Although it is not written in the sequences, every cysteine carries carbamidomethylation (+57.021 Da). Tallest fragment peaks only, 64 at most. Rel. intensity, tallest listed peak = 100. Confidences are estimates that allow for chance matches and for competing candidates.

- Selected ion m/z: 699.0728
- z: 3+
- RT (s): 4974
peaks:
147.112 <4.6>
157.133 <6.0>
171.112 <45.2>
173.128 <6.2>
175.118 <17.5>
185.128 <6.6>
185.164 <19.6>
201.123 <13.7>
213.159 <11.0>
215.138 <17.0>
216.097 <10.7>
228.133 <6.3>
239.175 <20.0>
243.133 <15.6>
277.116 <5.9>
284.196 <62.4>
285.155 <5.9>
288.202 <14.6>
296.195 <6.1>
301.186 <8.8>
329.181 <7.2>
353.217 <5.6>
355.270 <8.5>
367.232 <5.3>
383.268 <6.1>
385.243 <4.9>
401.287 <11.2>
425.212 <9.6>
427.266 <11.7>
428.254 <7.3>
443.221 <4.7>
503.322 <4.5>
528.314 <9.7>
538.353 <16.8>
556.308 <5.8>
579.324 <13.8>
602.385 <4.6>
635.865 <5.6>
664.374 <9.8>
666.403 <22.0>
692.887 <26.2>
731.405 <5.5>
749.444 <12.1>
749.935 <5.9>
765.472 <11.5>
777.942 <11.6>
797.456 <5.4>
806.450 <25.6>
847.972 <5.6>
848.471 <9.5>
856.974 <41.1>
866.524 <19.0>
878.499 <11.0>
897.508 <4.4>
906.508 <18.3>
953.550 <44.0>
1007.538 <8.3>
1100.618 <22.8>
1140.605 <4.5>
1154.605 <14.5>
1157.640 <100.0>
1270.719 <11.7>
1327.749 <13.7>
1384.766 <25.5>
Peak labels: 157.133 int AI-CO | 171.112 b2 | 173.128 int VT-CO | 175.118 y1 | 185.128 int AI | 185.164 int IV-CO | 201.123 int VT | 213.159 int IV | 216.097 int TGG | 228.133 int VQ | 284.196 b3 | 285.155 int GGLG | 288.202 y2 | 329.181 int TVQ | 355.270 a4 | 383.268 b4 | 385.243 int AIVT | 401.287 y3 | 579.324 y10(2+) | 635.865 y11(2+) | 664.374 y12(2+) | 666.403 y5 | 692.887 y13(2+) | 765.472 y6 | 777.942 y15(2+) | 806.450 y16(2+) | 856.974 y17(2+) | 866.524 y7 | 897.508 y18-H2O(2+) | 906.508 y18(2+) | 953.550 y8 | 1100.618 y9 | 1140.605 y10-NH3 | 1157.640 y10 | 1270.719 y11 | 1327.749 y12 | 1384.766 y13
Putative peptide: VAIVTGGLGGIGFSTVQHLLR, near certain
Modified residues: none; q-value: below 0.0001; Protein: Uncharacterized protein (A0A7M7H3I1); Position in protein: 45-65; Protein's organism: Nasonia vitripennis; Neutral mass: 2094.197 Da; Residues the ladder does not order: V1-A2, G7-L8, Q17-H18

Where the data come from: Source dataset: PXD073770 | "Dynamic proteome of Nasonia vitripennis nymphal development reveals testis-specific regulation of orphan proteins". The specimen is from Nasonia vitripennis. Peptides were generated by digestion with trypsin. The instrument was Q Exactive HF.